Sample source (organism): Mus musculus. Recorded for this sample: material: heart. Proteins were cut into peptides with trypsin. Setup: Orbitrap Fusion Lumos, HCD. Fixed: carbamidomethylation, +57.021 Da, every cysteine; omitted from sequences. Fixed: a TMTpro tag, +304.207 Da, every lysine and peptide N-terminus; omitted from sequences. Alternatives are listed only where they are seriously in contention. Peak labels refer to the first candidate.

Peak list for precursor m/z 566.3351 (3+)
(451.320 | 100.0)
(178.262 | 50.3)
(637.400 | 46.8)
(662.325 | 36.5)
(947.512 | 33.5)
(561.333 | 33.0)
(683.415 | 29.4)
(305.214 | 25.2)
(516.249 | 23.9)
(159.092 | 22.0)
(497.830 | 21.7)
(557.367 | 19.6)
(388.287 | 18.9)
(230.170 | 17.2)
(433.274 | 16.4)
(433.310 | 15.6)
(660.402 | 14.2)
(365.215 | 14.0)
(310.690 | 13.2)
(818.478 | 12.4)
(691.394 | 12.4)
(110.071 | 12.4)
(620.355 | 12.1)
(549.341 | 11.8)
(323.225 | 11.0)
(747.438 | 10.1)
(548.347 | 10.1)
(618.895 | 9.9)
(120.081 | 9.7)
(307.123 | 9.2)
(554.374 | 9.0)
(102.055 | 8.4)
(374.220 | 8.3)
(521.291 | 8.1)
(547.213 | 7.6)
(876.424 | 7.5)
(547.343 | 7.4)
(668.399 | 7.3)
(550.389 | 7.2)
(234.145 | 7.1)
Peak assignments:
m/z 102.06: E immonium
m/z 159.09: W immonium
m/z 305.21: cleaved tag
m/z 310.69: y2-NH3++
m/z 433.27: b1+
m/z 433.31: y1-H2O+
m/z 451.32: y1+
m/z 561.33: b2+
m/z 637.40: y2+
m/z 660.40: b3+
m/z 747.44: b4+
m/z 818.48: b5+
m/z 947.51: b6+
Candidate: QQVSAELWK (prob. 0.99)
PTMs: only the fixed ones | Monoisotopic mass: 1695.9805 Da | Bond coverage: 8 of 8 | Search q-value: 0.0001 | Protein match: Tyrosine-protein kinase BAZ1B (Baz1b, Q9Z277) | Protein positions: 771-779